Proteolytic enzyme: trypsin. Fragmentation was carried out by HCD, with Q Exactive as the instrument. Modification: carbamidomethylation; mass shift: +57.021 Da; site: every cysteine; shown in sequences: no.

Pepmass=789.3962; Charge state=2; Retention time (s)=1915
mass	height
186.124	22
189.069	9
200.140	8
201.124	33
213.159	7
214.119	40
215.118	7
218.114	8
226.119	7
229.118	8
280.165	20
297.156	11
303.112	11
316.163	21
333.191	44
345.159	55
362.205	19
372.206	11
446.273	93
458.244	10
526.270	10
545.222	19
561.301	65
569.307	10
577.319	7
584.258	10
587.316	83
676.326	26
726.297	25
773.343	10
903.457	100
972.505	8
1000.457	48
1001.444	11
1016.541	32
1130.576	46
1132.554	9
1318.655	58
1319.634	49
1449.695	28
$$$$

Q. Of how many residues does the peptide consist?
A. The peptide has 14 residues.

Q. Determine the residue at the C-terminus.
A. Arginine [R].

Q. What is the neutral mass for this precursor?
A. Mass (neutral) 1576.778 Da, computed as (m/z − 1.00728) × 2.

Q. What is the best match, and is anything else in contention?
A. KMGMNIINDDITGR (0.99)

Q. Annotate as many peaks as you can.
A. 903.457 -> y8 | 446.273 -> y4 | 561.301 -> y5 | 1318.655 -> y12 | 1000.457 -> b9-17 | 1130.576 -> y10 | 333.191 -> y3 | 201.124 -> int(DI-28) | 1016.541 -> y9 | 1449.695 -> y13 | 676.326 -> y6 | 316.163 -> y3-17 | 545.222 -> b5-17 | 303.112 -> int(GMN) | 773.343 -> y7-17 | 189.069 -> int(MG) | 229.118 -> int(DI)

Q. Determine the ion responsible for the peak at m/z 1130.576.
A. Peak m/z 1130.576 -> y10: the last 10 residues (NIINDDITGR), charge 1+.